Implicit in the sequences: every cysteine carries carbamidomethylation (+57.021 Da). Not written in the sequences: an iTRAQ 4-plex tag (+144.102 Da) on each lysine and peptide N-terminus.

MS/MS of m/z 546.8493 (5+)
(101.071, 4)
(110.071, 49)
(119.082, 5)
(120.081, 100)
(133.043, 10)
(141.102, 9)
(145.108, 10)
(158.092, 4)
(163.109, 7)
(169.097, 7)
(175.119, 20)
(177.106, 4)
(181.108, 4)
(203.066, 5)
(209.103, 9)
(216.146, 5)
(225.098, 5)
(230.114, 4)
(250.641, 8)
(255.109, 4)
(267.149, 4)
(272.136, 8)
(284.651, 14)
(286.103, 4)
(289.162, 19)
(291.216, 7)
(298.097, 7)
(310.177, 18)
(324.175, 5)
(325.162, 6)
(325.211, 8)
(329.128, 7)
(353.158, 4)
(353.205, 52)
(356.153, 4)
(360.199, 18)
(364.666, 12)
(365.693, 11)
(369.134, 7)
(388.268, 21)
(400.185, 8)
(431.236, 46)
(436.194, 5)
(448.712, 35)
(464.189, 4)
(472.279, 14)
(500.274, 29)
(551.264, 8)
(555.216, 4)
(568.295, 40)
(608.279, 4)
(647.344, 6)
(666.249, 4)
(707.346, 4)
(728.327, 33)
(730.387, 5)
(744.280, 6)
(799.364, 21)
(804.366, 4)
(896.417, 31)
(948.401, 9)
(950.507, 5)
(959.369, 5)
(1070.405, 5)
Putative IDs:
#1 AHFFTQGSAHSDTTSDPACHAANR, 99%
Modifications: only the fixed ones
Chemical formula: C111[13C]3H168N37[15N]O39S
Precursor error: -0.8 ppm
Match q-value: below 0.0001
Protein: Arylsulfatase A (Arsa, P50428)
Observed mass: 2729.210 Da
Identified fragments: 101.071 -> imm(Q), 110.071 -> imm(H), 120.081 -> imm(F), 133.043 -> imm(C(cam)), 141.102 -> internal PA-28, 145.108 -> whole tag, 158.092 -> y1-17, 169.097 -> internal PA, 175.119 -> y1, 177.106 -> b2^2, 181.108 -> internal AH-28, 203.066 -> internal SD, 209.103 -> internal AH, 216.146 -> b1, 225.098 -> internal HS, 230.114 -> internal TQ, 250.641 -> b3^2, 272.136 -> y2-17, 284.651 -> y5^2, 289.162 -> y2, 298.097 -> internal CH, 324.175 -> b4^2, 325.211 -> a2, 329.128 -> internal PAC, 353.158 -> internal GSAH, 353.205 -> b2, 356.153 -> y6-17^2, 360.199 -> y3, 364.666 -> y6^2, 365.693 -> b5-18^2, 369.134 -> internal ACH, 400.185 -> y7^2, 431.236 -> y4, 448.712 -> y8^2, 472.279 -> a3, 500.274 -> b3, 551.264 -> y5-17, 568.295 -> y5, 647.344 -> b4, 728.327 -> y6, 799.364 -> y7, 896.417 -> y8

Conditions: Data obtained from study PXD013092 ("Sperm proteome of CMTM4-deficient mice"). Species: Mus musculus. Experimental condition: material: sperm; itraq mix: Cmtm4 knockout and wild type. Cleavage enzyme: trypsin. Mass spectrometer: Q Exactive.